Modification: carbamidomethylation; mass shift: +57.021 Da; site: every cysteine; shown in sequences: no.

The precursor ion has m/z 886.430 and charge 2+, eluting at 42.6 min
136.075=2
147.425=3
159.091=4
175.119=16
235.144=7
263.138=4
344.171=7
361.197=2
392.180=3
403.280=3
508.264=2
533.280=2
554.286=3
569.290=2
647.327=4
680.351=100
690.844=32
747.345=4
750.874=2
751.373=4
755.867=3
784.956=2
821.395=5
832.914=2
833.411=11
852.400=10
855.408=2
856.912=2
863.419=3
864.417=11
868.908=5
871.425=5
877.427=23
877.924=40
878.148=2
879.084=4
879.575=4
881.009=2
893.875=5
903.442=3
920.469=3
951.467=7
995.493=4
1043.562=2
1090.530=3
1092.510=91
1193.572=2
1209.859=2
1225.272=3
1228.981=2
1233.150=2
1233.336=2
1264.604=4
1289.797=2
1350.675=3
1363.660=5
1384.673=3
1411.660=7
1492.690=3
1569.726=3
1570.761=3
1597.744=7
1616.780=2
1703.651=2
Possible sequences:
* YVESWRVGDTAFWR (almost certain, 99%)
Mods: none
Molecular formula: C83H114N22O22
Monoisotopic mass: 1770.8478 Da
Stretches of unproven order: Y1-V2, G8-D9, T10-A11
Annotated peaks:
175.119,y(1)
361.197,y(2)
508.264,y(3)
680.351,y(5)
852.400,y(7)
951.467,y(8)
554.286,y(9)++
647.327,y(10)++
690.844,y(11)++
263.138,b(2)
392.180,b(3)
821.395,b(6)
920.469,b(7)
1092.510,b(9)
1264.604,b(11)
1411.660,b(12)
1597.744,b(13)
344.171,y(2)-NH3
1090.530,y(9)-NH3
1363.660,y(11)-NH3
1492.690,y(12)-NH3
903.442,b(7)-NH3
235.144,a(2)
877.427,precursor-H2O++
877.924,precursor-NH3++
136.075,Y immonium
159.091,W immonium

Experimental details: Peptides were fragmented with HCD. Source: synthetic peptides.